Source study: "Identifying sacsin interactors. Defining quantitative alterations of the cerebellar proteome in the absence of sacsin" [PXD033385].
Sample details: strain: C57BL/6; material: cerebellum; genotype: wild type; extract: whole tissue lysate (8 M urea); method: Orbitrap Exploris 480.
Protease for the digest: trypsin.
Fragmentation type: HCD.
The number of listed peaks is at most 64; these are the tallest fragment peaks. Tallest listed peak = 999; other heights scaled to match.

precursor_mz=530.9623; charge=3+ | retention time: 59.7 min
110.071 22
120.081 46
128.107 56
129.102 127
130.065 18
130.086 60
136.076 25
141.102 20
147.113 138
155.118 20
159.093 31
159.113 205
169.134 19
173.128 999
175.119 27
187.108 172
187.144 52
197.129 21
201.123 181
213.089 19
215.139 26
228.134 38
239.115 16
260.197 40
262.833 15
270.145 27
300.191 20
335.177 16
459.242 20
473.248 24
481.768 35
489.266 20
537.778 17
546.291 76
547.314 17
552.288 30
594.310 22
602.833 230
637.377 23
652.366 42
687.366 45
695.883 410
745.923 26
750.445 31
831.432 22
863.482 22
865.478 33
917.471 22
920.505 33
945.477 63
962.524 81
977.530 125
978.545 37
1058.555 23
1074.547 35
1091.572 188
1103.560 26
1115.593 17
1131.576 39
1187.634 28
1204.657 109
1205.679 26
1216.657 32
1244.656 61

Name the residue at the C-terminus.
K, that is, lysine.

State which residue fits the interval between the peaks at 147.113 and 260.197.
For a gap of 113.084, the match is leucine or isoleucine (L/I), with residue mass 113.084.

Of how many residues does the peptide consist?
Its length is 14 residues.

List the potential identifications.
TVSVLNGGFRNWLK (0.99)

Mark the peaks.
y1: 147.113
y2: 260.197
y6: 863.482
y7: 920.505
y8: 977.530
y8^2: 489.266
y9: 1091.572
y9^2: 546.291
y10: 1204.657
y10^2: 602.833
y11^2: 652.366
y12^2: 695.883
b2: 201.123
y1-H2O: 129.102
y1-NH3: 130.086
y9-NH3: 1074.547
y9-NH3^2: 537.778
y10-NH3: 1187.634
y12-NH3^2: 687.366
b3-H2O: 270.145
a2: 173.128
int VS-CO: 159.113
int VS: 187.108
int LN: 228.134
int SVL: 300.191
Imm-F: 120.081
Imm-W: 159.093

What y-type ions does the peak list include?
y1, y2, y6, y7, y8, y9, y10, y11 and y12.

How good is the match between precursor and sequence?
Calculation gives m/z 530.9632, hence an error of -1.7 ppm.